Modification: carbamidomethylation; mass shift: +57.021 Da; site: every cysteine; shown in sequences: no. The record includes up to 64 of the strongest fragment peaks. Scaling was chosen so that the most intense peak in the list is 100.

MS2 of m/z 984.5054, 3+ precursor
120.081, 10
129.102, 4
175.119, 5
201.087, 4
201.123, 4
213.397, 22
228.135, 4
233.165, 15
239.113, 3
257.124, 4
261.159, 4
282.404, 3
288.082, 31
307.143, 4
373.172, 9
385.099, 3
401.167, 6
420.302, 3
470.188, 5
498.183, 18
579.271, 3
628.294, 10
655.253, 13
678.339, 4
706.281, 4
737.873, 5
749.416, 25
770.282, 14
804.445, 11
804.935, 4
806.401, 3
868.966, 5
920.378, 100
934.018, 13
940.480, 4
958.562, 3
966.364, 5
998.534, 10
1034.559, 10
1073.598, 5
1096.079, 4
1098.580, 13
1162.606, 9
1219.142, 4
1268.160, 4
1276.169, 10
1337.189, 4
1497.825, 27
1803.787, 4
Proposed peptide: N[Deamidated]GDINLQEAEIQQPDVLDNKESVILR
Estimated confidence: strong, 85%
Calculated mass: 2950.4884 Da; Mass error: +2.0 ppm; Share of listed intensity explained: 47%; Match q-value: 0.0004; Species: Mus musculus; Neutral mass: 2950.494 Da
Fragment annotation: y1 at 175.119, int. EA at 201.087, int. IN at 228.135, int. QQ at 257.124, b3 at 288.082, a4 at 373.172, b4 at 401.167, b5-NH3 at 498.183, b6 at 628.294, y13(2+) at 749.416, y14-H2O(2+) at 804.445, y14-NH3(2+) at 804.935, y15-NH3(2+) at 868.966, y16(2+) at 934.018, y8 at 958.562, y17(2+) at 998.534, y9 at 1073.598, y19(2+) at 1098.580, y20(2+) at 1162.606, y21(2+) at 1219.142, y22(2+) at 1276.169, y13 at 1497.825

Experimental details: Sample: Mus musculus. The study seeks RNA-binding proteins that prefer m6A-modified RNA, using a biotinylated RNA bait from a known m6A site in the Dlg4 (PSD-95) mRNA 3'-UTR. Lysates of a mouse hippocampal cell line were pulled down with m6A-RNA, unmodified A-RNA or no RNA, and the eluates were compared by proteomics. Sample conditions: strain: mHippoE-2; material: hippocampal cell line lysate; extract: RNA pulldown, streptavidin-agarose, biotin elution. Proteins were digested with trypsin. The peptides were measured on Q Exactive HF.